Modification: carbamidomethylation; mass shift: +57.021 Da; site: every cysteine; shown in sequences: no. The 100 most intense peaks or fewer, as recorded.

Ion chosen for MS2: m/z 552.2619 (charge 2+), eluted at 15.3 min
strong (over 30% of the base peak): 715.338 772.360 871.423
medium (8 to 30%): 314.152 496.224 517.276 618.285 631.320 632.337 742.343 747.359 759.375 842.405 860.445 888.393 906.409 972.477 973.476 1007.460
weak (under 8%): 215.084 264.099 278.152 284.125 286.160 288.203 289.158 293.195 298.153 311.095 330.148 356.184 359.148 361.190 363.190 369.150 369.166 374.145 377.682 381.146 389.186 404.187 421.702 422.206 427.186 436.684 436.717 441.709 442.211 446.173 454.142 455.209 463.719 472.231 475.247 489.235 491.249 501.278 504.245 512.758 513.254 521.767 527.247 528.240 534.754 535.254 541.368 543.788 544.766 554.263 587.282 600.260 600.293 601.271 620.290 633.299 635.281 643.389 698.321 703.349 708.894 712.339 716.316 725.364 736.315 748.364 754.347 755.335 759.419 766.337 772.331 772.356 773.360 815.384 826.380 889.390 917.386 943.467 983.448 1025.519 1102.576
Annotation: 772.360: y(7), 871.423: y(8), 715.338: y(6), 972.477: y(9), 314.152: b(3)-H2O, 973.476: y(9)+i, 618.285: y(5), 389.186: b(4), 773.360: y(7)+i, 755.335: y(7)-NH3, 284.125: int(GPE), 361.190: a(4), 427.186: int(PEEA), 377.682: y(7)-H2O^2, 215.084: b(2)-H2O, 754.347: y(7)-H2O
Candidate: MTVGPEEANR [99%]
Modifications: none | Formula: C44H74N14O17S | Theoretical neutral mass: 1102.5077 Da | Error: +1.4 ppm | Intensity explained: 40% | Backbone bonds with an ion: 5 of 9 | Protein: Histidinol-phosphate aminotransferase (hisC, Q57AR7) | Position in protein: 345-354 | Taxon: Brucella abortus | Precursor neutral mass: 1102.509 Da | Order taken from the database: E6-R10

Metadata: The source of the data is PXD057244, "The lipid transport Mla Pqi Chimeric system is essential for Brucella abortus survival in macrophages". Species: Brucella abortus. Sample details: material: cell lysate; extract: Strep-tag affinity pull-down of MpcA (MagStrep XT beads). Proteolysis was carried out with trypsin. Spectra were acquired on timsTOF Pro.